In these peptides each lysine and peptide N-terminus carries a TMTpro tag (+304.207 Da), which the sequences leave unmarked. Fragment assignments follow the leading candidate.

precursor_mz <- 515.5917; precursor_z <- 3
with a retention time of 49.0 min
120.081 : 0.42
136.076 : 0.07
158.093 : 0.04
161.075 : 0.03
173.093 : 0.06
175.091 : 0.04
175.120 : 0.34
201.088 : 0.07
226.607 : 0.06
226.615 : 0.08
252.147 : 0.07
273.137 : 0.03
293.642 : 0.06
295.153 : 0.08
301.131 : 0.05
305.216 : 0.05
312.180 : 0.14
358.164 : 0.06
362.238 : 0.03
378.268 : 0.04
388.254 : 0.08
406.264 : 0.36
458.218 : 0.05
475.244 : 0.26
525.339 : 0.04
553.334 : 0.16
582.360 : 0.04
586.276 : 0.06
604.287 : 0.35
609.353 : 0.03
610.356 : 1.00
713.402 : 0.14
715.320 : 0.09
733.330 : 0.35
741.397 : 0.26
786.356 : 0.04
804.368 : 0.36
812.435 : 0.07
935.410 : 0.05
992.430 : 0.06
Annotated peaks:
immonium F	120.081
immonium Y	136.076
y1-NH3	158.093
int AE-CO	173.093
y1	175.120
int AE	201.088
int YH-CO	273.137
y4-H2O^2	293.642
y2-NH3	295.153
int YH	301.131
cleaved tag	305.216
y2	312.180
y5-H2O^2	358.164
a1	378.268
b1	406.264
y3-NH3	458.218
y3	475.244
a2	525.339
b2	553.334
a3	582.360
y4-H2O	586.276
y4	604.287
b3	610.356
a4	713.402
y5-H2O	715.320
y5	733.330
b4	741.397
y6-H2O	786.356
y6	804.368
b5	812.435
y7	935.410
y8	992.430
Best candidate: TFGMAEEYHR (high)
Formula: C62[13C]7H102N16[15N]2O20S
Mass error: +7.7 ppm
Bonds covered: 9 of 9
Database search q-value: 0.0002
Protein: Nuclear pore complex protein Nup93 (Nup93, Q8BJ71)
Species: Mus musculus

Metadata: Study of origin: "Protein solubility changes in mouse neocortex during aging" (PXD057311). Sample organism: Mus musculus. Recorded for this sample: run type: fraction series; material: neocortex; fraction: basic pH fraction 64. The protein sample was treated with trypsin for digestion. Setup: Orbitrap Exploris 480, HCD.